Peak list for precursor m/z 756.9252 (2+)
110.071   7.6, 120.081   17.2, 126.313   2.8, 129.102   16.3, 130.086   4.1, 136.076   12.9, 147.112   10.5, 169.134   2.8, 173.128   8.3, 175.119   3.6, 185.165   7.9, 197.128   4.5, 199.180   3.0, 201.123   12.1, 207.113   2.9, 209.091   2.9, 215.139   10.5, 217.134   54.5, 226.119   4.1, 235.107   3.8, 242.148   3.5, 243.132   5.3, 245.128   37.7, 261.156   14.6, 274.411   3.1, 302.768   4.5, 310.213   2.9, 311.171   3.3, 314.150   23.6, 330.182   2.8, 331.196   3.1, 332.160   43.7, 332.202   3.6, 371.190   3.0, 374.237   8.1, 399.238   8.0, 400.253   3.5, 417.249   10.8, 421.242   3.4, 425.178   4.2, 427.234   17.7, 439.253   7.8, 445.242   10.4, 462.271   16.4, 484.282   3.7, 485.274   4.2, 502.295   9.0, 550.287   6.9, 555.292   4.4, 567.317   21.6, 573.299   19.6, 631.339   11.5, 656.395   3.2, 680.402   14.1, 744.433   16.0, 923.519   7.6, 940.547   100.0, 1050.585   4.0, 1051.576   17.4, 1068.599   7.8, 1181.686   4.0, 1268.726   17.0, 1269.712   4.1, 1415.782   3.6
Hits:
- PFSLQPVLEQINK | 0.99
Formula: C70H113N17O20
Precursor error: +0.7 ppm
Cleavages seen: 11 of 12
Species: Drosophila melanogaster
Precursor neutral mass: 1511.836 Da
Residues whose order the peaks leave open: P6-V7
Peak labels: 940.547 y8+, 217.134 a2+, 332.160 b3+, 245.128 b2+, 314.150 b3-H2O+, 567.317 internal PVLEQ, 573.299 b5+, 427.234 b4-H2O+, 1051.576 y9-NH3+, 120.081 immonium F, 1268.726 y11+, 462.271 y8-NH3++, 129.102 y1-H2O+, 744.433 y6+, 261.156 y2+, 201.123 internal SL, 631.339 y5+, 417.249 a4+, 215.139 internal LE-CO, 147.112 y1+, 445.242 b4+, 502.295 y4+, 173.128 internal SL-CO, 374.237 y3+, 1068.599 y9+, 439.253 internal PVLE, 923.519 y8-NH3+, 243.132 internal LE, 197.128 internal PV, 555.292 b5-H2O+, 485.274 y4-NH3+, 226.119 internal QP, 130.086 y1-NH3+, 1181.686 y10+, 1050.585 y9-H2O+, 235.107 internal FS, 1415.782 y12+, 242.148 internal LQ, 371.190 internal LEQ, 207.113 internal FS-CO, 310.213 internal PVL, 169.134 internal PV-CO

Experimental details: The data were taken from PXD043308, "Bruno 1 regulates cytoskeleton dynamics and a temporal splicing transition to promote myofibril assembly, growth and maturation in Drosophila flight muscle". Sampled organism(s): Drosophila melanogaster. Sample conditions: material: flight muscle. Digestion of the proteins employed trypsin. How were the spectra acquired? On Q Exactive HF, using HCD.